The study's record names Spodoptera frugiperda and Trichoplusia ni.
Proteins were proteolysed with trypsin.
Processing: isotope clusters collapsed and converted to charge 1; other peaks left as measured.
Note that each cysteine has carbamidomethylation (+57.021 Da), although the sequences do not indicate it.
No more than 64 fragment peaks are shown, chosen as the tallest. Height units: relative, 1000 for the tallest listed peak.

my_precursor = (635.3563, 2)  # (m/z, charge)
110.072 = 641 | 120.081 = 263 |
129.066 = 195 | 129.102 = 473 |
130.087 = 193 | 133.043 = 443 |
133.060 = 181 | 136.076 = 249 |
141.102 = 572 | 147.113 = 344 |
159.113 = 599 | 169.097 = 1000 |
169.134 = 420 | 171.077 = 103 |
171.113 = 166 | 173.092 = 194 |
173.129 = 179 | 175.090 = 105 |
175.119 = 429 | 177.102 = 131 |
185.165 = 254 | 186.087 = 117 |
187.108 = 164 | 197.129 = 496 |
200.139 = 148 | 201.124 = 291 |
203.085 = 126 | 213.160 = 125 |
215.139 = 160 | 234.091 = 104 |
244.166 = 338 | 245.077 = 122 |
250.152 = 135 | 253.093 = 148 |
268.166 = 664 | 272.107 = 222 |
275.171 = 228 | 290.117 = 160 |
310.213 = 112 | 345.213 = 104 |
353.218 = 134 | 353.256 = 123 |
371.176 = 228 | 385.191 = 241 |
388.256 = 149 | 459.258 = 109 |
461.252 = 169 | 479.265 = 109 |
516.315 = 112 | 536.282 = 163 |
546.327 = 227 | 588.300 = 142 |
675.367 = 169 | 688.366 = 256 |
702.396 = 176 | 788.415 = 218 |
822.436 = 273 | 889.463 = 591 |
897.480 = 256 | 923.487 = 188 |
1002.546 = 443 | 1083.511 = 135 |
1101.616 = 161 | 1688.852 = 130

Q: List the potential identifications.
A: APVITTVENTPK
ID confidence: 99%

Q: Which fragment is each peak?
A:
147.11: y1 +K
244.17: y2 +P
345.21: y3 +T
459.26: y4 +N
588.30: y5 +E
788.42: y7 +TV
889.46: y8 +T
1002.55: y9 +I
1101.62: y10 +V
169.10: b2 +AP
268.17: b3 +V
129.10: y1-H2O
130.09: y1-NH3
250.15: b3-H2O
141.10: a2
310.21: int. PVI